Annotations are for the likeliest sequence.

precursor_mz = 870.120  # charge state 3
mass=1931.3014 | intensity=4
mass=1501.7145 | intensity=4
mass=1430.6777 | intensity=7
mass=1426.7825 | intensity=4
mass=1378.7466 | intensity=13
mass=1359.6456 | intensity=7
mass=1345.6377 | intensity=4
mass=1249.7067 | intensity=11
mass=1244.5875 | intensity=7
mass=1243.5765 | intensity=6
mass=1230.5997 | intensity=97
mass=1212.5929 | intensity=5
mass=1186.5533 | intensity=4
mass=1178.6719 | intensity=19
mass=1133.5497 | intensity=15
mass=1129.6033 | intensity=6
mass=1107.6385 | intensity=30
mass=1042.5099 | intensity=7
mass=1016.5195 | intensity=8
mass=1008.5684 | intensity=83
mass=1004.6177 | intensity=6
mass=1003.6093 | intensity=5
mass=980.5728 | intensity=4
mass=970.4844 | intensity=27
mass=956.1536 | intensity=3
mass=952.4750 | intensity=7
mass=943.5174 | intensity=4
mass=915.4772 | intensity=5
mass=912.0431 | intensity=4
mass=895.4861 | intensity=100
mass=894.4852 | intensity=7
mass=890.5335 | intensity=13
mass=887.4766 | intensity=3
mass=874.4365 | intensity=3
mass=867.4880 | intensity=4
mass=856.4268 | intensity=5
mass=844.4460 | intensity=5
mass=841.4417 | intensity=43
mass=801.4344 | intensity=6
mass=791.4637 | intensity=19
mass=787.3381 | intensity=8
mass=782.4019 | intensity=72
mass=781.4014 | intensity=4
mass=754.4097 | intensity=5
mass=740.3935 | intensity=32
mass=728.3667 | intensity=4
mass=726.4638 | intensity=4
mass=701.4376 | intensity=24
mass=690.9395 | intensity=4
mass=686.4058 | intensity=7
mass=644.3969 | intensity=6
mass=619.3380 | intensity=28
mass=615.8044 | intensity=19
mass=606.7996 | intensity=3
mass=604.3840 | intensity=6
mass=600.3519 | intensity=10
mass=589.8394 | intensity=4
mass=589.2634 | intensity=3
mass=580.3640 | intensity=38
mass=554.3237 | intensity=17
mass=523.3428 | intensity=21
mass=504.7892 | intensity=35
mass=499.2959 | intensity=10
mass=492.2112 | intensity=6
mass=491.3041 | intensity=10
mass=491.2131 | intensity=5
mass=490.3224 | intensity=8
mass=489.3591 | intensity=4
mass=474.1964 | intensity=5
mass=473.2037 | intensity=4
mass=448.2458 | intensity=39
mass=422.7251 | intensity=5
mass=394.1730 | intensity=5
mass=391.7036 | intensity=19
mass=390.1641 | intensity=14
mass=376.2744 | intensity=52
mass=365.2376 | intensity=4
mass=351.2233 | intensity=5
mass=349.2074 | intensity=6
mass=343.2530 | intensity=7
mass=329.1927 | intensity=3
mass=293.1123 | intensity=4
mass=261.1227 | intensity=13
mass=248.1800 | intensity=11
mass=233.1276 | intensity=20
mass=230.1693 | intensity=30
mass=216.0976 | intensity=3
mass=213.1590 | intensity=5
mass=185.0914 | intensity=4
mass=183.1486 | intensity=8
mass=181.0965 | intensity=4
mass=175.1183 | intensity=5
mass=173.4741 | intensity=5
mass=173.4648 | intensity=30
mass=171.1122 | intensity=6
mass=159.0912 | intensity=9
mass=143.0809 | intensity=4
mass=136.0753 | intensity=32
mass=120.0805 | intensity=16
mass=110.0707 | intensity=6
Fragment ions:
376.2744,y1 +K(tmt)
523.3428,y2 +F
580.3640,y3 +G
740.3935,y4 +C(cam)
841.4417,y5 +T
970.4844,y6 +E
1133.5497,y7 +Y
1230.5997,y8 +P
615.8044,y8 2+
1359.6456,y9 +E
1430.6777,y10 +A
1501.7145,y11 +A
619.3380,b3 +(tmt)-NFQ
782.4019,b4 +Y
895.4861,b5 +L
1008.5684,b6 +L
1107.6385,b7 +V
1178.6719,b8 +A
1249.7067,b9 +A
1378.7466,b10 +E
952.4750,y6-H2O
1212.5929,y8-H2O
606.7996,y8-H2O 2+
754.4097,a4
867.4880,a5
980.5728,a6
143.0809,int(AA)
171.1122,int(VA)
213.1590,int(LV)
233.1276,int(PY-CO)
261.1227,int(PY)
293.1123,int(YE)
390.1641,int(EPY)
491.2131,int(PYET)
120.0805,imm F
136.0753,imm Y
230.1693,whole tag
Interpretation: (tmt)-NFQYLLVAAEPYETC(cam)GFK(tmt)
Conf.: secure, 99%
Intensity explained: 64%
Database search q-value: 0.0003
Protein: Splicing factor 3a subunit 2-like protein (CTHT_0034960, G0S6H7)
Organism: Chaetomium thermophilum
Measured neutral mass: 2607.338 Da
Residues the ladder does not order: N1-Q3

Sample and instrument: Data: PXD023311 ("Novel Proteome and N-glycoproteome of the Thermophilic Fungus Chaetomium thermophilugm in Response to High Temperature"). Source organism: Thermochaetoides thermophila. Recorded for this sample: strain: CGMCC 3.17990; material: mycelium; medium: CCM medium; time: 3 days growth; temperature: 30, 50 and 55 °C mixed in one TMT set; fraction: 12. Protease for the digest: trypsin. Spectra from Q Exactive Plus, fragmentation method HCD.